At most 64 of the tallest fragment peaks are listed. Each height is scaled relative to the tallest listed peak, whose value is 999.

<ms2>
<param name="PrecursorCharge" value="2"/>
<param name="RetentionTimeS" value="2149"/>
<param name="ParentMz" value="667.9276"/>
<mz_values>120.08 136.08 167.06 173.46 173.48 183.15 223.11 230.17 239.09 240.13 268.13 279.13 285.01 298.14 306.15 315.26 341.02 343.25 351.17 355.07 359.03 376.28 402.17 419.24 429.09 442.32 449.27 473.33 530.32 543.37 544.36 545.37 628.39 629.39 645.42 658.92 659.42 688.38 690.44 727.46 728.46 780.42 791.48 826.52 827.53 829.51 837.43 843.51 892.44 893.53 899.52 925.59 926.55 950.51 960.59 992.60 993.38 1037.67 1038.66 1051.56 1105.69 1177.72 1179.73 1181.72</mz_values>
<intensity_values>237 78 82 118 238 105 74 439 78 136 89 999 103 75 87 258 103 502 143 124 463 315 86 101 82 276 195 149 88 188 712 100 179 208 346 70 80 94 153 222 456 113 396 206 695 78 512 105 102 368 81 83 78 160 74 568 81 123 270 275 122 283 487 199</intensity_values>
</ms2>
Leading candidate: (+229.16)-IVTFTPAK(+229.16), probability 0.99
Mods: a TMT 6/10/11-plex tag on the N-terminus and a TMT 6/10/11-plex tag on K8 | Chemical formula: C58[13C]8H109N11[15N]2O15 | Calculated mass: 1333.8375 Da | Precursor error: +2.3 ppm | Explained intensity: 36% | Cleavages seen: 6 of 7 | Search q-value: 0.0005 | Observed mass: 1333.841 Da | Order not shown by the fragments: P6-A7
Peak annotations: 120.08 (imm. F), 230.17 (tag ion), 315.26 (a1), 343.25 (b1), 376.28 (y1), 442.32 (b2), 543.37 (b3), 544.36 (y3), 628.39 (y4-NH3), 645.42 (y4), 658.92 (p-H2O++), 659.42 (p-NH3++), 690.44 (b4), 791.48 (b5), 893.53 (y6), 992.60 (y7)

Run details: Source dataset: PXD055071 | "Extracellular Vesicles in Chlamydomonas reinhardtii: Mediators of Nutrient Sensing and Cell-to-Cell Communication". The specimen is from Chlamydomonas reinhardtii. Sample details: material: extracellular vesicles from culture medium. Digestion of the proteins employed trypsin. Spectra from Orbitrap Fusion, fragmentation method HCD.